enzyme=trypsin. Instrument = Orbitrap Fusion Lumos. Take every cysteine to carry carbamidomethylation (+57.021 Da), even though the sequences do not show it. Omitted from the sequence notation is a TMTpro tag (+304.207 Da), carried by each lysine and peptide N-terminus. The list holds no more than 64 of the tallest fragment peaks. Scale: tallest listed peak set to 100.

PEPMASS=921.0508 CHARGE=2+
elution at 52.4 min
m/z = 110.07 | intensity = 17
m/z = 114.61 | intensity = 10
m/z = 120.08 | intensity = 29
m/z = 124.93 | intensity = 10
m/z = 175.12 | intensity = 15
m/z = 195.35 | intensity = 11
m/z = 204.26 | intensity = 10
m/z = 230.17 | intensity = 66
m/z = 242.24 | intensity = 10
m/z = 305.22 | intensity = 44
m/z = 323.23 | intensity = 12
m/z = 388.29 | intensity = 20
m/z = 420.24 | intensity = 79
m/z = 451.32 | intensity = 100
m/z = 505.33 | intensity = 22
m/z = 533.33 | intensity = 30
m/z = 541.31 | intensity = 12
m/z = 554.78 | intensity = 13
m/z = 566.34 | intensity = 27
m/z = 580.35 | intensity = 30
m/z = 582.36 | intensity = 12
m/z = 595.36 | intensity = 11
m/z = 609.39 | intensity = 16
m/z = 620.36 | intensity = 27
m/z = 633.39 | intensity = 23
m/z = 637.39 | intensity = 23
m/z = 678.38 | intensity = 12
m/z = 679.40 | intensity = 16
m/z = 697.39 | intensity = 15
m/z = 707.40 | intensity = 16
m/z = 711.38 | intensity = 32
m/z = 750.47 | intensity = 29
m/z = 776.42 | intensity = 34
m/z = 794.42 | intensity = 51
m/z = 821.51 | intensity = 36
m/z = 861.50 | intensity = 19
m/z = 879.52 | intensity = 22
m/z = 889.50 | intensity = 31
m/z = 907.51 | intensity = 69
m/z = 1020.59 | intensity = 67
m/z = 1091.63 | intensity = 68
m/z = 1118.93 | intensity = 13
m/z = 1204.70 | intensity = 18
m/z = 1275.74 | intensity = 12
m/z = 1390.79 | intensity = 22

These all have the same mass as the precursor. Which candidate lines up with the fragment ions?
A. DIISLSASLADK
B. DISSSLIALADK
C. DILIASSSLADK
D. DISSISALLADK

The answer is B. b and y ions matched: 10 for A, 16 for B, 10 for C and 13 for D.

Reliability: 99%
Interpreted peaks:
451.32 y1
420.24 b1
907.51 b6
1091.63 b8
1020.59 b7
794.42 b5
305.22 tag ion
821.51 y5
776.42 b5-H2O
889.50 b6-H2O
533.33 b2
750.47 y4
566.34 y2
620.36 b3
637.39 y3
505.33 a2
1390.79 b11
879.52 a6
1204.70 b9
679.40 a4
707.40 b4
1275.74 b10